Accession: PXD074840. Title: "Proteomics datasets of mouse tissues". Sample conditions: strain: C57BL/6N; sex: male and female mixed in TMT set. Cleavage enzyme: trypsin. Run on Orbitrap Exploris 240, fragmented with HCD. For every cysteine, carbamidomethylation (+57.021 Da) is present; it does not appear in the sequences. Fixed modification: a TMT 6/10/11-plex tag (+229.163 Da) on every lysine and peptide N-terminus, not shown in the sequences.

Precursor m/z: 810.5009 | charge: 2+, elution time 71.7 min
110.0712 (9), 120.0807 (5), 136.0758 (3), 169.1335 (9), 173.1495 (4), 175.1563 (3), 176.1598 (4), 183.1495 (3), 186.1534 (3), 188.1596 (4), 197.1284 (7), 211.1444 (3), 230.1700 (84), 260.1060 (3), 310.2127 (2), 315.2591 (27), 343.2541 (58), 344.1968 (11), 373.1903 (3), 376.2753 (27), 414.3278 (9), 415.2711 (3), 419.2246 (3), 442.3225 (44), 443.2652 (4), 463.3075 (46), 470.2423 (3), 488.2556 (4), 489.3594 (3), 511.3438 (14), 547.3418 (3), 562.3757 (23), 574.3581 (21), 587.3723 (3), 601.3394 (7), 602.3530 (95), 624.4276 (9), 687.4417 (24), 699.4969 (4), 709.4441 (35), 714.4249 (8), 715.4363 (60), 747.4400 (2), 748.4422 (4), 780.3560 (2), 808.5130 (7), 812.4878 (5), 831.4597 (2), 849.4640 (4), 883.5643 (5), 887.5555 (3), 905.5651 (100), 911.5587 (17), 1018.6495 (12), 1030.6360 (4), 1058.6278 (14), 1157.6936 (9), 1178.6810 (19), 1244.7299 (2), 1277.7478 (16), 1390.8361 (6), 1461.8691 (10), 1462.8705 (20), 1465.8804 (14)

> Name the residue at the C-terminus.
Lysine (K)

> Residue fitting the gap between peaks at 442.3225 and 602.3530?
The step is 160.0305; cysteine (C) with carbamidomethylation has residue mass 160.0306 and matches it.

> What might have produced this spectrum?
LVCLPVFVSK
Est. probability: 99%

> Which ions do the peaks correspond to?
120.08 immonium F, 169.13 int. PV-CO, 183.15 int. LP-CO, 197.13 int. PV, 211.14 int. LP, 230.17 tag ion, 260.11 int. VC, 310.21 int. LPV, 315.26 a1, 343.25 b1, 344.20 int. PVF, 373.19 int. VCL, 376.28 y1, 414.33 a2, 442.32 b2, 443.27 int. PVFV, 463.31 y2, 470.24 int. VCLP, 562.38 y3, 574.36 a3, 602.35 b3, 687.44 a4, 709.44 y4, 715.44 b4, 808.51 y5, 812.49 b5, 883.56 a6, 887.56 y6-H2O, 905.57 y6, 911.56 b6, 1018.65 y7, 1030.64 a7, 1058.63 b7, 1157.69 b8, 1178.68 y8, 1244.73 b9, 1277.75 y9

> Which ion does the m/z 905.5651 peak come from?
The peak at m/z 905.5651 comes from y6, that is, the last 6 residues (PVFVSK), charge 1+.

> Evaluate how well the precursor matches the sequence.
The mass error is -0.8 ppm, as the calculated m/z is 810.5016.

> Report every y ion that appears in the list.
y1, y2, y3, y4, y5, y6, y7, y8 and y9.

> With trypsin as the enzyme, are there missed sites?
No site was missed.